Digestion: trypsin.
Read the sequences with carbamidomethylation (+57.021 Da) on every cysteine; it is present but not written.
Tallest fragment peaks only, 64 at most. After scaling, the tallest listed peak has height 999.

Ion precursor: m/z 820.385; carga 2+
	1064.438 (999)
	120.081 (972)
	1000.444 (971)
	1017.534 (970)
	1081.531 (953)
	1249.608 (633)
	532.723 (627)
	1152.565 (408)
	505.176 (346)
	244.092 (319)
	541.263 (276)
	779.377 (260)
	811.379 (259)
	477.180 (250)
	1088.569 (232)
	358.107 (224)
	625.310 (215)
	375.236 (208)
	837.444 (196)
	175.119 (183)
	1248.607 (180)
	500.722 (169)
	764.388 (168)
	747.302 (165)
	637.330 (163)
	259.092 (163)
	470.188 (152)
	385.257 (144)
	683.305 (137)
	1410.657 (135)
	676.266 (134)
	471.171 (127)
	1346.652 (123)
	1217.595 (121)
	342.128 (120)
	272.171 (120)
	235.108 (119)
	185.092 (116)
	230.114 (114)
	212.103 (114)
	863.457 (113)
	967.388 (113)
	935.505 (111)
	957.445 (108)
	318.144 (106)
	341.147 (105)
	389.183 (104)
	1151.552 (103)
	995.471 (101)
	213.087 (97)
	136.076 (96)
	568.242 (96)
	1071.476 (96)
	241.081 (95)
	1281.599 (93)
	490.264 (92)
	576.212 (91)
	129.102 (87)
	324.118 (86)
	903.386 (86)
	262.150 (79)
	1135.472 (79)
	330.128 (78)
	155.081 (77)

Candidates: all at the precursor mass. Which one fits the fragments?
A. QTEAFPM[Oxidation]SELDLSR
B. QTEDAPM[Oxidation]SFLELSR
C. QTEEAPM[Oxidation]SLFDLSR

C = QTEEAPM[Oxidation]SLFDLSR. Matched fragment ions of the b and y series: 7 for A, 6 for B and 12 for C.

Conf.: 99%
Peak assignments:
120.081 Imm-F
1017.534 y9-CH4SO+
1081.531 y9+
1152.565 y10+
541.263 y9++
811.379 precursor-H2O++
1088.569 y10-CH4SO+
375.236 y3+
837.444 y7+
175.119 y1+
637.330 y5+
470.188 b4-H2O+
1410.657 y12+
471.171 b4-NH3+
1346.652 y12-CH4SO+
342.128 b3-NH3+
230.114 b2+
212.103 b2-H2O+
341.147 b3-H2O+
213.087 b2-NH3+
1281.599 y11+
490.264 y4+
262.150 y2+
330.128 EEA internal